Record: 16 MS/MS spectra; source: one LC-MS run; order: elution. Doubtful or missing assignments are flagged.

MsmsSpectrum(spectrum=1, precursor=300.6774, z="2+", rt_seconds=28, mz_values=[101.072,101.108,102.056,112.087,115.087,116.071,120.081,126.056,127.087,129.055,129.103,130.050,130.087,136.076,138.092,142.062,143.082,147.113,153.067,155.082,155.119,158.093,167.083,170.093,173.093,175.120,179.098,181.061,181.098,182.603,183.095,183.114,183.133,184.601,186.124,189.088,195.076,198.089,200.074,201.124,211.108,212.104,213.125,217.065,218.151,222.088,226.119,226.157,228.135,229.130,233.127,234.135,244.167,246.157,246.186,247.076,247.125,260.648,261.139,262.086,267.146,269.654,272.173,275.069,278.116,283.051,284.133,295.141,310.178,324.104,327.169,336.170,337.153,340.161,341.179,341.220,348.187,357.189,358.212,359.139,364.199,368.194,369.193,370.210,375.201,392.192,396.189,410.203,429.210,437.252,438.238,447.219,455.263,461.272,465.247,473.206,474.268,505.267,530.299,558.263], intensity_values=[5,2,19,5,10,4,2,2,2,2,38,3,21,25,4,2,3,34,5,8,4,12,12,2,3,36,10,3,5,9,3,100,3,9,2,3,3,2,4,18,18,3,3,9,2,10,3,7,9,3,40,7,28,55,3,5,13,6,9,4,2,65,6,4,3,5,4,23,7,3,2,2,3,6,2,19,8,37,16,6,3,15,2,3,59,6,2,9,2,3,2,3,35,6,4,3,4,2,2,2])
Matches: {"KGGGGPK": "35%"}
Observed mass: 599.340 Da
Fragment annotation:
a1	101.11
y1-18	129.10
y1-17	130.09
y1	147.11
b5-18^2	170.09
b5^2	179.10
b2	186.12
b3-17	226.12
y2-18	226.16
y2	244.17
b5-17	340.16
y4-17	341.18
b5	357.19
y4	358.21

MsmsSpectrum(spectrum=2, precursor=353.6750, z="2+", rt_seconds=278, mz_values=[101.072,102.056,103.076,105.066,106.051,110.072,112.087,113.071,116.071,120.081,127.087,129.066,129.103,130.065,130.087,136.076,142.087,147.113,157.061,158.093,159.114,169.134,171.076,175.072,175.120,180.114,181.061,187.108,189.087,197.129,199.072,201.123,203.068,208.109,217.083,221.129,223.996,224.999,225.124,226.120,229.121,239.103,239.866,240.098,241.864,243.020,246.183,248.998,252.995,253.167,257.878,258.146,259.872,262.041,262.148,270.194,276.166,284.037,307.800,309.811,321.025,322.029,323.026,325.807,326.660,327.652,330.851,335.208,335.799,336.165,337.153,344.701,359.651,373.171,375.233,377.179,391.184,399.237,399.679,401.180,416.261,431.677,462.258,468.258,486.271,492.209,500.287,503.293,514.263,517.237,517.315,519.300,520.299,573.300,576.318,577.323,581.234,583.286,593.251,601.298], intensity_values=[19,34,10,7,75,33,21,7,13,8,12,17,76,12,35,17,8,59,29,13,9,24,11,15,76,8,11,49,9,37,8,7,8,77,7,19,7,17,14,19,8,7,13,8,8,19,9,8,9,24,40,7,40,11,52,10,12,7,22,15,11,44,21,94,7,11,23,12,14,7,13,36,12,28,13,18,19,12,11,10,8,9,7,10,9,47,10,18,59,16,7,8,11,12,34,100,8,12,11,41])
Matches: unidentified
Observed mass: 705.335 Da

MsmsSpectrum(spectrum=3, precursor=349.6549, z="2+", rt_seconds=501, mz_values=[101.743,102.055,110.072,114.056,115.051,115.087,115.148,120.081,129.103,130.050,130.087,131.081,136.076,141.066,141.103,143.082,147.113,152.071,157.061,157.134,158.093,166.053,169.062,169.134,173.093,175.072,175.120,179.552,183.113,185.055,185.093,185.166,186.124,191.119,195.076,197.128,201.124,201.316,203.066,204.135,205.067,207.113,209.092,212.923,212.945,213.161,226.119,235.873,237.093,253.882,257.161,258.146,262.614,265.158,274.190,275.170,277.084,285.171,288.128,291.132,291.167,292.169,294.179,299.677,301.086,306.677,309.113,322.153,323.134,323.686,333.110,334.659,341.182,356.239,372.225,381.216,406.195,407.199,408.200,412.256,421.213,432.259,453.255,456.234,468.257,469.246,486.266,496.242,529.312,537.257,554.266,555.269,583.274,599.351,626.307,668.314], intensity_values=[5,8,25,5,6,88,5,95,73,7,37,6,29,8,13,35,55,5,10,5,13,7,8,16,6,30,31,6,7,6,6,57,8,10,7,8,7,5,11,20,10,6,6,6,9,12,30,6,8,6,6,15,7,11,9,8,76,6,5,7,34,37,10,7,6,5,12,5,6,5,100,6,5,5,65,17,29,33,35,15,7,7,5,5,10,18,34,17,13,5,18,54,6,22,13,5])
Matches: no peptide assigned
Observed mass: 697.295 Da

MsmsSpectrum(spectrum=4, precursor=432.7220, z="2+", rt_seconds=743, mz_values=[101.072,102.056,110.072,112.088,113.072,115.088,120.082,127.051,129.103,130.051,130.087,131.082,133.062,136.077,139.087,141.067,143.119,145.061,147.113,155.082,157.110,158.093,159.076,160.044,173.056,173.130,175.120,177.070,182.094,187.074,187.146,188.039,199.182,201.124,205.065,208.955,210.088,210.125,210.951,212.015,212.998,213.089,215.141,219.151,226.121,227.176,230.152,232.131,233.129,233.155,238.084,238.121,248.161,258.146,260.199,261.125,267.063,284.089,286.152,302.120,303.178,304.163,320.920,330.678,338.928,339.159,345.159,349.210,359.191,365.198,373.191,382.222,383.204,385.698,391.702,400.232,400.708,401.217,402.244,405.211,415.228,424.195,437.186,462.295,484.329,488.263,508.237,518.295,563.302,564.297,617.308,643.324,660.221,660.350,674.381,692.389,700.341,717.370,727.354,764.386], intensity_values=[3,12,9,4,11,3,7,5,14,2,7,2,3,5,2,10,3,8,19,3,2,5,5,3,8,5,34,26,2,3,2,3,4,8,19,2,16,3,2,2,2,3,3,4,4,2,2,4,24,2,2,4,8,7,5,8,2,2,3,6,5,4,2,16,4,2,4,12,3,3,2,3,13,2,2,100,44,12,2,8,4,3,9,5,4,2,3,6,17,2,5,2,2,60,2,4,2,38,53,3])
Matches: {"DGETLTTK": "75%"}
Observed mass: 863.429 Da
Fragment annotation:
imm E	102.06
y1-18	129.10
y1-17	130.09
a2	145.06
y1	147.11
b2	173.06
y2-18	230.15
y2	248.16
b3-18	284.09
y3	349.21
y4	462.30
y6-18	674.38
y6	692.39

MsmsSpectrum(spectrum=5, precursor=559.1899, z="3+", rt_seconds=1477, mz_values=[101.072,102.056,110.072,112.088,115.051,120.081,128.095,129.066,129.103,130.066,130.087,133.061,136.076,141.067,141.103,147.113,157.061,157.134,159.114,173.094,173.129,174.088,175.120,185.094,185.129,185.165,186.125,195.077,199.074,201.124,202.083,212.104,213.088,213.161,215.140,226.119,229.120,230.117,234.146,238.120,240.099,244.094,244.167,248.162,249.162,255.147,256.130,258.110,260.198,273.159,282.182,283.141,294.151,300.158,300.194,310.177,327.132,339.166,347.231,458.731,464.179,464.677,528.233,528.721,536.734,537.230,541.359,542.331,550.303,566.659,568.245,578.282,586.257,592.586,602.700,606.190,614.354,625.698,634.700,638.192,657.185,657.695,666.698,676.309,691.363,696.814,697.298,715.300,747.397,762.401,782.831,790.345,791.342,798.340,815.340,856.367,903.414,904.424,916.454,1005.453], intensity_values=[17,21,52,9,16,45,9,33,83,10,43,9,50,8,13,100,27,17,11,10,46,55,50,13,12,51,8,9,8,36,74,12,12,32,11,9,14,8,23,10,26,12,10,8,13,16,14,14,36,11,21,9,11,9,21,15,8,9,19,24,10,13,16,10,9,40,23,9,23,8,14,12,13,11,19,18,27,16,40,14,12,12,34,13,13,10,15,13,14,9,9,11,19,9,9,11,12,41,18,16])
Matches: no reliable match
Observed mass: 1674.548 Da

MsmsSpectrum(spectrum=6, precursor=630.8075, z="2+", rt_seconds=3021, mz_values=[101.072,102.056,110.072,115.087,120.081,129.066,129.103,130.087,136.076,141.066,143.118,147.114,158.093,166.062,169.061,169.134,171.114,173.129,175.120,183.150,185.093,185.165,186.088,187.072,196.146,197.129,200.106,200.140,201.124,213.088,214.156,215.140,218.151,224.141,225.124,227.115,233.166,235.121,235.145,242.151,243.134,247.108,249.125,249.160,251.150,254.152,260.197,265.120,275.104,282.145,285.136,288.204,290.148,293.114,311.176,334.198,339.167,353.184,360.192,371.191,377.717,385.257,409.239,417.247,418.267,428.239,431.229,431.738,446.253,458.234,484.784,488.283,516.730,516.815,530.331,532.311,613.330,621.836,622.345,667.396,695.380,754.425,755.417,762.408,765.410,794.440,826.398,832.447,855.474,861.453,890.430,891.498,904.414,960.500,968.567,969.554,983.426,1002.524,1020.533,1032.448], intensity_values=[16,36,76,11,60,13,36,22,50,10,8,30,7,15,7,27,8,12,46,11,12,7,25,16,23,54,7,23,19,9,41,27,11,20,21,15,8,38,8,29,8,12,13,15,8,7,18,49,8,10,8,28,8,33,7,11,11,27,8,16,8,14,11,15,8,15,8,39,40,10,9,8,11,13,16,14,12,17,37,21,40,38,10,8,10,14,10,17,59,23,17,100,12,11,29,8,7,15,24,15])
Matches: not identified
Observed mass: 1259.600 Da

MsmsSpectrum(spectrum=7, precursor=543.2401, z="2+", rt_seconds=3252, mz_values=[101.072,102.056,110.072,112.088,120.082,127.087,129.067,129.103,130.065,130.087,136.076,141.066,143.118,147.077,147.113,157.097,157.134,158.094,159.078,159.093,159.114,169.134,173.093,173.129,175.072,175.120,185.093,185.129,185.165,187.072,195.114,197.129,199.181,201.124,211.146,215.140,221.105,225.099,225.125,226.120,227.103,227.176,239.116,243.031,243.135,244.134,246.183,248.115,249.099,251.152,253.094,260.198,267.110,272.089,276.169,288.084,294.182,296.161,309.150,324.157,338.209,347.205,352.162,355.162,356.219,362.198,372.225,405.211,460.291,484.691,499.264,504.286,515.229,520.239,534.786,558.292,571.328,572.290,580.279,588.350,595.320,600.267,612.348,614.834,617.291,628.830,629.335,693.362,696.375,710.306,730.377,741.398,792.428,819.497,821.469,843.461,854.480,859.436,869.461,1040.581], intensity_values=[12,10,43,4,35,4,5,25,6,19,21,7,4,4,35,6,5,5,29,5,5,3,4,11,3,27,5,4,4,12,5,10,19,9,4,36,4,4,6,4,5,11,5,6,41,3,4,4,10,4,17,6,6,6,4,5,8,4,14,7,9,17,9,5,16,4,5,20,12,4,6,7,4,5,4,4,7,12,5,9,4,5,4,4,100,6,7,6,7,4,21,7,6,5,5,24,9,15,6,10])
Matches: no reliable match
Observed mass: 1084.466 Da

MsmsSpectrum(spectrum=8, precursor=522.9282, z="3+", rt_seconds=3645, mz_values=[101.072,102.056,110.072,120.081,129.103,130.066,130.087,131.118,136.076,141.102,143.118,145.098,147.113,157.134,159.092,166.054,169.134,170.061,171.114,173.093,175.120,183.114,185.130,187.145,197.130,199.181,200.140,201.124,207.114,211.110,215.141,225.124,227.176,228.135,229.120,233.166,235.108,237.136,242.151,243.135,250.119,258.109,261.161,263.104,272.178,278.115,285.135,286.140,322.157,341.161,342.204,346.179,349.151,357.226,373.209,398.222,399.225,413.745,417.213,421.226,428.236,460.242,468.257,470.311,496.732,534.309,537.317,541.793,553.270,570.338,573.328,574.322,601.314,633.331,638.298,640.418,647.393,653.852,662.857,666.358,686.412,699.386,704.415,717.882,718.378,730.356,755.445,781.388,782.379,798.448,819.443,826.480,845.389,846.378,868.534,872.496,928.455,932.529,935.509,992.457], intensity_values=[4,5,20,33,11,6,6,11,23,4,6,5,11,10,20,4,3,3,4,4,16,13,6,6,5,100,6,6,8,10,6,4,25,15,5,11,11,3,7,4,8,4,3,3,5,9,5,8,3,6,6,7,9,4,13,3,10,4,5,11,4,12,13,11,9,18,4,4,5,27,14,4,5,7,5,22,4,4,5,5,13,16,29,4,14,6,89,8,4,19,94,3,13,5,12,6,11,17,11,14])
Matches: {"LNYAIFDEGHM(+15.99)LK": "99%"}
Precursor mass error: +5.1 ppm
Backbone bonds with an ion: 7 of 12
Organism: Homo sapiens
Observed mass: 1565.763 Da
Fragment annotation:
imm E	102.06
imm H	110.07
imm F	120.08
y1-18	129.10
y1-17	130.09
imm Y	136.08
y1	147.11
a2	200.14
b2-17	211.11
b2	228.14
y8^2	496.73
y5-64	537.32
y9^2	553.27
y5	601.31
y6-64	666.36
y6	730.36
y7-64	781.39
y7	845.39
y8-64	928.46
y8	992.46
Another precursor seems to contribute: IIDGLLVM(+15.99)R (2+, m/z 523.31): y1 175.12, b2 227.18, y2 322.16, b3 342.20, b4 399.23, y3 421.23, y4 534.31, y5 647.39, y6 704.42, y7 819.44, y8 932.53

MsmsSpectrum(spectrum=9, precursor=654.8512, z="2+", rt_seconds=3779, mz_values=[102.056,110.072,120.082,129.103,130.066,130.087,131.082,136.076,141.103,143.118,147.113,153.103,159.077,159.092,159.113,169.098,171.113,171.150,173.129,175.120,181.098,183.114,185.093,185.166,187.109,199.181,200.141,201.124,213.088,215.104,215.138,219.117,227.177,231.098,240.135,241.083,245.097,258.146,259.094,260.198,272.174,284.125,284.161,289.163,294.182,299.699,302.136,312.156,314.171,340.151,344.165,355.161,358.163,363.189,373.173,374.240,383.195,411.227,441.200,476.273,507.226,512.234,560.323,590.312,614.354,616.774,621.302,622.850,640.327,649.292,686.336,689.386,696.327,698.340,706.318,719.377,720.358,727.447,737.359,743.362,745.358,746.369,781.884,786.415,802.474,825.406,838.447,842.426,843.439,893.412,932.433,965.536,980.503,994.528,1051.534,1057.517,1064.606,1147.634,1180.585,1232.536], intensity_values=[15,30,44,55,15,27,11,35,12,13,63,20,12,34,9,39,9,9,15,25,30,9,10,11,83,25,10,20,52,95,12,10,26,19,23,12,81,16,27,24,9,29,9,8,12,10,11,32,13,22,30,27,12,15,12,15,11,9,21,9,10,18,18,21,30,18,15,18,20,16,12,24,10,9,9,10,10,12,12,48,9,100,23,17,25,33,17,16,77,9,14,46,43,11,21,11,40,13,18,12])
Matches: no peptide assigned
Observed mass: 1307.688 Da

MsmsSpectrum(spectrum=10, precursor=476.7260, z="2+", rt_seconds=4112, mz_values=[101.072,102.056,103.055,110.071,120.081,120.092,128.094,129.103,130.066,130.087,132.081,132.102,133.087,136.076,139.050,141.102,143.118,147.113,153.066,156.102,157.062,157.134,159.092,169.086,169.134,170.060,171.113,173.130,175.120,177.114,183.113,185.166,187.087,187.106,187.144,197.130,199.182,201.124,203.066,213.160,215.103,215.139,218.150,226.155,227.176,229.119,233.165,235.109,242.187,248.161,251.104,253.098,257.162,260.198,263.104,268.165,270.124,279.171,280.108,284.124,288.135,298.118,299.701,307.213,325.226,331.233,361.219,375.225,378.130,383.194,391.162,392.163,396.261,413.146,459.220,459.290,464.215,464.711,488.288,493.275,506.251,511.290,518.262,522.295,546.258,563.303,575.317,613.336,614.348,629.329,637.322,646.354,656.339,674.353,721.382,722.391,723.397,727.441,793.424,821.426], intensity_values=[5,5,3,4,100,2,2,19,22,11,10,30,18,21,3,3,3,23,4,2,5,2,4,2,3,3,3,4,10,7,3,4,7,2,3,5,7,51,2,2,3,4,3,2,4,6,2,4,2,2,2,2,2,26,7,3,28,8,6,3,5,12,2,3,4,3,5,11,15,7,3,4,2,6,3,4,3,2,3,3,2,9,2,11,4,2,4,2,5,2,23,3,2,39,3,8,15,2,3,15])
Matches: {"EWDFDLK": "90%"}
Precursor mass error: +3.8 ppm
Backbone bonds with an ion: 5 of 6
Organism: Homo sapiens
Observed mass: 951.437 Da
Fragment annotation:
a1	102.06
imm F	120.08
y1-18	129.10
y1-17	130.09
y1	147.11
imm W	159.09
y2-18	242.19
y2	260.20
a2	288.14
b2-18	298.12
y3	375.23
internal-DFD	378.13
b3-18	413.15
y4	522.30
y5	637.32
Another precursor seems to contribute: KPVADYFL (2+, m/z 476.76): y1 132.10, b2 226.16, y2 279.17, b3 325.23, b4 396.26, b5 511.29, b6 674.35, b7 821.43

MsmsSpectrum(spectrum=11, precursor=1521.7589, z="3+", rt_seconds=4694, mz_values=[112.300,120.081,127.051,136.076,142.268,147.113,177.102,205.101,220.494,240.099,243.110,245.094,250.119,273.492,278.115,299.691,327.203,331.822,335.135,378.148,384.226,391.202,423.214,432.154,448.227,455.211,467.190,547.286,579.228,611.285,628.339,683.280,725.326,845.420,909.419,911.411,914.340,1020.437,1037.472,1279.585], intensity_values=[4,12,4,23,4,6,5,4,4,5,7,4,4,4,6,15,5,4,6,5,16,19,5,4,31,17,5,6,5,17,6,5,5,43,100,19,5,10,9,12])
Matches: no reliable match
Observed mass: 4562.255 Da

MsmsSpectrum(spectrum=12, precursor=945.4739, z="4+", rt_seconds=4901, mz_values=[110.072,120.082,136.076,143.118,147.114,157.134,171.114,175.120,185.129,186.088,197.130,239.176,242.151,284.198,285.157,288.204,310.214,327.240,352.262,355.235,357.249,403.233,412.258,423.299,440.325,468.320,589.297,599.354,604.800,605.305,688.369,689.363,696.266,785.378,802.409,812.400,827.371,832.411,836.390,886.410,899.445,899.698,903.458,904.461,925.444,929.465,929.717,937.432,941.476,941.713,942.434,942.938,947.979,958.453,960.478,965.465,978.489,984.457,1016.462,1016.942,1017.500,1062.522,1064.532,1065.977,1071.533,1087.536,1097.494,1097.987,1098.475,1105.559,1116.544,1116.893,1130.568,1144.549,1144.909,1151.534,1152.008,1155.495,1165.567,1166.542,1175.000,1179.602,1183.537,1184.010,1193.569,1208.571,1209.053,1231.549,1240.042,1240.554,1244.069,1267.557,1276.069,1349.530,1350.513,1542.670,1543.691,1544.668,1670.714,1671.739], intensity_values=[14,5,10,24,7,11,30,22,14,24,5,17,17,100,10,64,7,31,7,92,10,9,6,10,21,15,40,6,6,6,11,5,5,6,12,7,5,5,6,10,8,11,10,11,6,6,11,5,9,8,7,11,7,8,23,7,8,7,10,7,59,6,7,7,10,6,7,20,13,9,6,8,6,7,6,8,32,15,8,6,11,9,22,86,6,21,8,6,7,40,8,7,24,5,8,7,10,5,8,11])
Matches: {"ANVM(+15.99)SSQLHSLTHFSDISALTGGTVHLDEDQNPIK": "90%"}
Precursor mass error: +10.5 ppm
Backbone bonds with an ion: 16 of 34
Organism: Homo sapiens
Observed mass: 3777.866 Da
Fragment annotation:
imm H	110.07
imm F	120.08
y1	147.11
b2	186.09
b3	285.16
y3	357.25
y5	599.35
y10^2	604.80
y10^2 isotope	605.31
b14^2	785.38
y15^2	812.40
b16^2	886.41
b26^3	903.46
y17^2	904.46
prec-64^4	929.47
prec-64^4 isotope	929.72
b17^2	942.94
y18^2	947.98
y8	958.45
b9	984.46
y9	1071.53
y30^3	1087.54
y21^2	1105.56
y31^3	1116.54
y32^3	1165.57
b11-18	1166.54
y10	1208.57

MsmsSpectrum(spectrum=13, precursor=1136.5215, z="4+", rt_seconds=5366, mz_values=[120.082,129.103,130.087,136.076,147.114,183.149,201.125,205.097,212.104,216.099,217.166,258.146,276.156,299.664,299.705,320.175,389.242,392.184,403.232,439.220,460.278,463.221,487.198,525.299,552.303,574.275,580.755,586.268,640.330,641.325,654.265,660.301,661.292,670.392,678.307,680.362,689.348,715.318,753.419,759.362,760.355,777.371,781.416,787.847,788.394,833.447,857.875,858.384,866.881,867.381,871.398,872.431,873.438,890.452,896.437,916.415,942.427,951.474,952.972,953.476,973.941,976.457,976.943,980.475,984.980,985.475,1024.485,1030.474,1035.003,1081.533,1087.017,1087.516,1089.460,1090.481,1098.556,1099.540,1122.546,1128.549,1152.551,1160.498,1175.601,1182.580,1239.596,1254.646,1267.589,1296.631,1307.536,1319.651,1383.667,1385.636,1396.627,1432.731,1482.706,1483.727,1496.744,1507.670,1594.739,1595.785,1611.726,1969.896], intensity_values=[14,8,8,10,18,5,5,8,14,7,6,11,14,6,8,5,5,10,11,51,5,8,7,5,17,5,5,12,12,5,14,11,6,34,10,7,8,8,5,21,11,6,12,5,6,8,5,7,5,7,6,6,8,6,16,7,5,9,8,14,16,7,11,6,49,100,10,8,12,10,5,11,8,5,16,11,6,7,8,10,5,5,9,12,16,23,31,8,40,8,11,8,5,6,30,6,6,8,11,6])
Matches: not identified
Observed mass: 4542.057 Da

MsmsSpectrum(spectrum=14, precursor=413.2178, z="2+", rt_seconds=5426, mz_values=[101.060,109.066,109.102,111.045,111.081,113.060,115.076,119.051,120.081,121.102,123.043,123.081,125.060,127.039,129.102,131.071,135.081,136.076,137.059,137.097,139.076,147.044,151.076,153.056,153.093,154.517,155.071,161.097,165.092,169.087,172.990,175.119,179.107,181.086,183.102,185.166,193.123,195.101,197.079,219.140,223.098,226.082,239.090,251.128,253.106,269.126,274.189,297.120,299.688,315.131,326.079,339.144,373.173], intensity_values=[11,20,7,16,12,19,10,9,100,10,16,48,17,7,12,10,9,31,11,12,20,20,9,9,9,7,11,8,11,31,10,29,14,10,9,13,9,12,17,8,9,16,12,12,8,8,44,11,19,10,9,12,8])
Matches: no confident match
Observed mass: 824.421 Da

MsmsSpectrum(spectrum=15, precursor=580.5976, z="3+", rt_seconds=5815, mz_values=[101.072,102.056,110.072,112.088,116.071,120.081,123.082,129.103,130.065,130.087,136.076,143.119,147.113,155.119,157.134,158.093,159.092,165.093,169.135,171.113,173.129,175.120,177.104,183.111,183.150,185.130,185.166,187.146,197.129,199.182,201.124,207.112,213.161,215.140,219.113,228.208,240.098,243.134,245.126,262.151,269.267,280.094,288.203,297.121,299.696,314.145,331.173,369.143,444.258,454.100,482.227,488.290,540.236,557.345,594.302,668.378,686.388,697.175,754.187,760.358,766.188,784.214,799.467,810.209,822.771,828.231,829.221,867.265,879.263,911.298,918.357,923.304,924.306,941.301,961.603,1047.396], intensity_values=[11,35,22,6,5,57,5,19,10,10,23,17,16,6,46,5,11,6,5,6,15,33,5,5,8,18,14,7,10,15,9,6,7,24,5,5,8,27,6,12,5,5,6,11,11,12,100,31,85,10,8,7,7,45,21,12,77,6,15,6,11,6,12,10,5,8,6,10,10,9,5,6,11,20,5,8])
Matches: unidentified
Observed mass: 1738.771 Da

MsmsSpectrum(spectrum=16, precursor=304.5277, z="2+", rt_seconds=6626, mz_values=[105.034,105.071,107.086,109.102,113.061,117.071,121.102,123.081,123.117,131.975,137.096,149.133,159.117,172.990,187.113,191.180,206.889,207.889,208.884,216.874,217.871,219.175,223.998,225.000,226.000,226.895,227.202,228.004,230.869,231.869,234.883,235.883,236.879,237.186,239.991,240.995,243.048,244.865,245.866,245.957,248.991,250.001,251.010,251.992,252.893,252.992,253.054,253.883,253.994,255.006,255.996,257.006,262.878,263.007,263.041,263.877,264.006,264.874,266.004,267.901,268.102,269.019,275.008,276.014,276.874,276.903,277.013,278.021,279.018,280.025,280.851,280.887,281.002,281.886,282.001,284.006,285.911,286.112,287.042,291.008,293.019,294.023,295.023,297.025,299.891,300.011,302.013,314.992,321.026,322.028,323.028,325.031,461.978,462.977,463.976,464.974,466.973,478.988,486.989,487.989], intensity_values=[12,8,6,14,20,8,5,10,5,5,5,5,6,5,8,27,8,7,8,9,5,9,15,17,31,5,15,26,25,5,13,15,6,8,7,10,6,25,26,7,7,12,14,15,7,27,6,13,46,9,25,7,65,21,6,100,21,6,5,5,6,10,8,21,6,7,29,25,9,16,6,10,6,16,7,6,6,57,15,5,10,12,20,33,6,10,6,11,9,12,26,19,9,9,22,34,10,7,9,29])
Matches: not identified
Observed mass: 607.041 Da

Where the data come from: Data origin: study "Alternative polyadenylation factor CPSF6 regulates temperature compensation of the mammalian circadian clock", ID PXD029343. The origin of the sample is Homo sapiens. Sample conditions: strain: U-2 OS; material: cells. enzyme=trypsin. Instrument: Q Exactive HF; fragmentation: HCD.